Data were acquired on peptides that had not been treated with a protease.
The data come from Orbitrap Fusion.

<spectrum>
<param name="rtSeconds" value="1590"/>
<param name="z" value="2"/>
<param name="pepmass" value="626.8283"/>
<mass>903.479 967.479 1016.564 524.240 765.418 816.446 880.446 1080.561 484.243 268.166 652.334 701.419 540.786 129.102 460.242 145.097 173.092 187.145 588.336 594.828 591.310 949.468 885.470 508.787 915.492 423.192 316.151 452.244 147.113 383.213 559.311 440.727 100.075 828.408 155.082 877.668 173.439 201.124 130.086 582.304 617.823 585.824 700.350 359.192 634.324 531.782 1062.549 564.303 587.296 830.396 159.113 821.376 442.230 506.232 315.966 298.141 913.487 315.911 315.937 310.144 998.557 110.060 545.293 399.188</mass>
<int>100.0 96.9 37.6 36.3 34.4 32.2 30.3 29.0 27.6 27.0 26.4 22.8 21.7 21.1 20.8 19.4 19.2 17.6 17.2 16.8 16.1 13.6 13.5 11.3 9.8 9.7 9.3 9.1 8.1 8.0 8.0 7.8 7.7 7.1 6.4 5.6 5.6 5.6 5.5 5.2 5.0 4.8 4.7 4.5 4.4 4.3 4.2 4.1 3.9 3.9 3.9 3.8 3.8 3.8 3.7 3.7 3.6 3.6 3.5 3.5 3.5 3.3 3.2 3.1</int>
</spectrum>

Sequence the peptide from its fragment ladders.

For the precursor at m/z 626.8283 in charge state 2+, the neutral mass is 1251.642 Da.

y ladder, read from the C-terminal end, beginning with water plus a proton (19.018):
y1 147.113: +128.095 = K
y3 423.192: +276.079 = a gap that may be E + M(+15.99) (this step gives no order)
y4 524.240: +101.048 = T
y5 652.334: +128.094 = K
y6 765.418: +113.084 = L/I
y7 880.446: +115.028 = D
y8 967.479: +87.033 = S
y9 1080.561: +113.082 = L/I
Delta mass, final y ion to intact peptide (MH+): 172.09 = a gap that may be A + T (this step gives no order)

Putting the steps together: {172.09}LSDLKT{276.079}K. This is not a full sequence. Mass does not tell L from I, so L stands for either.

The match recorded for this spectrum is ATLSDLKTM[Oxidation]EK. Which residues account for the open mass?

172.09 Da is AT, whose residues add up to 172.085.
276.079 Da is M[Oxidation]E, whose residues add up to 276.078.
The whole peptide comes to 1251.638 Da, against 1251.642 measured.

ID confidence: 0.99
Peaks accounted for: 129.102 = y1-H2O+ | 130.086 = y1-NH3+ | 145.097 = a2+ | 147.113 = y1+ | 155.082 = b2-H2O+ | 173.092 = b2+ | 201.124 = internal-LS | 268.166 = b3-H2O+ | 298.141 = internal-LSD-H2O | 316.151 = internal-LSD | 359.192 = y3-CH4SO+ | 383.213 = y6++ | 423.192 = y3+ | 440.727 = y7++ | 452.244 = y8-CH4SO++ | 460.242 = y4-CH4SO+ | 484.243 = y8++ | 506.232 = y4-H2O+ | 508.787 = y9-CH4SO++ | 524.240 = y4+ | 531.782 = y9-H2O++ | 540.786 = y9++ | 559.311 = y10-CH4SO++ | 582.304 = y10-H2O++ | 588.336 = y5-CH4SO+ | 591.310 = y10++ | 594.828 = p-CH4SO++ | 617.823 = p-H2O++ | 634.324 = y5-H2O+ | 652.334 = y5+ | 701.419 = y6-CH4SO+ | 765.418 = y6+ | 816.446 = y7-CH4SO+ | 880.446 = y7+ | 903.479 = y8-CH4SO+ | 949.468 = y8-H2O+ | 967.479 = y8+ | 1016.564 = y9-CH4SO+ | 1062.549 = y9-H2O+ | 1080.561 = y9+